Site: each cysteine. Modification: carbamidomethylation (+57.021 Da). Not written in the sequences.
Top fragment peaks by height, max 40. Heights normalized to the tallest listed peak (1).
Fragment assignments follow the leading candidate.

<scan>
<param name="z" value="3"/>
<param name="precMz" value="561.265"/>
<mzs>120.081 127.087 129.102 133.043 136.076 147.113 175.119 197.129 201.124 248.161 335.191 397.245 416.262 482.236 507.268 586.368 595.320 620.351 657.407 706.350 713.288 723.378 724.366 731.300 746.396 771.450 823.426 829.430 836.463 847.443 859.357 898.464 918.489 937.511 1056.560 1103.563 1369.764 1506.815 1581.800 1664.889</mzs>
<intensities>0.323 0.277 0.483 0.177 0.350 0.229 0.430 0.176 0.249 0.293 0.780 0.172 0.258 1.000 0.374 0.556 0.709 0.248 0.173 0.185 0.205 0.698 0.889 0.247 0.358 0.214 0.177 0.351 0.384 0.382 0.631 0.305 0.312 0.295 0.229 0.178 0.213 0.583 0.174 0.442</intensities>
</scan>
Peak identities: y1 +R = 175.119, y4 +GSY = 482.236, y5 +I = 595.320, y6 +E = 724.366, y7 +V = 823.426, b6 = 731.300, b7 +Q = 859.357, y6-H2O = 706.350, b6-H2O = 713.288, immonium F = 120.081, immonium Y = 136.076
Proposed peptide: THFESEQVEIGSYR (strong, 90%)
Modifications: none | Intensity explained: 35% | Cleavages seen: 6 of 13 | Source protein: Coatomer subunit beta (NEMVEDRAFT_v1g124098, A7SMS0) | Location: 368-381 | Taxon: Nematostella vectensis | Neutral mass: 1680.773 Da

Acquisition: The specimen is from Nematostella vectensis. Digestion: trypsin. Measurements were performed with Q Exactive as the instrument. Fragment m/z values are singly charged equivalents where a charge could be assigned, and as recorded otherwise.